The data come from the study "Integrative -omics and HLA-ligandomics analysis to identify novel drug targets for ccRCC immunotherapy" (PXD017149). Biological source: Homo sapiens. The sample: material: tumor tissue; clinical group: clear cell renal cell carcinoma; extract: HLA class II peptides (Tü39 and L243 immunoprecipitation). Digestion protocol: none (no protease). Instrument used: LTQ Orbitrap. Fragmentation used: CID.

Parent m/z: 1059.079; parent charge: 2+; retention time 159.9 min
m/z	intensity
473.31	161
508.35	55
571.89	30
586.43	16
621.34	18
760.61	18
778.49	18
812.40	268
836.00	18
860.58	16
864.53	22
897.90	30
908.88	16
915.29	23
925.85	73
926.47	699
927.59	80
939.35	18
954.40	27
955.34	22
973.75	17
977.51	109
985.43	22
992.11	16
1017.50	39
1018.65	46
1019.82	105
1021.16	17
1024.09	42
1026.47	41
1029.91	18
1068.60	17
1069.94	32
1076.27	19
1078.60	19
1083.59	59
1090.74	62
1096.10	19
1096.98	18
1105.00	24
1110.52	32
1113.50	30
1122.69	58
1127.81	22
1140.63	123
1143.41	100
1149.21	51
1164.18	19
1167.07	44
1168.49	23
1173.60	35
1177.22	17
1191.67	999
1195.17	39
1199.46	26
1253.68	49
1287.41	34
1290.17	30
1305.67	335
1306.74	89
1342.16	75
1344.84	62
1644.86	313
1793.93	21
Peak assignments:
812.40 y7
926.47 y8
1078.60 b10
1191.67 b11
1253.68 y11
1644.86 b15
1793.93 y16
Likeliest peptide: LPIPESQVITINPELPVEE
Confidence: 0.90
Modified residues: none | Share of listed intensity explained: 47% | Bonds covered: 6 of 18 | Source protein: 6-phosphogluconolactonase (PGLS, O95336) | Residues: 103-121 | Species: Homo sapiens | Order not fixed by the main ion series: L1-I3, P4-V8, I9-T10, P13-L15, P16-E19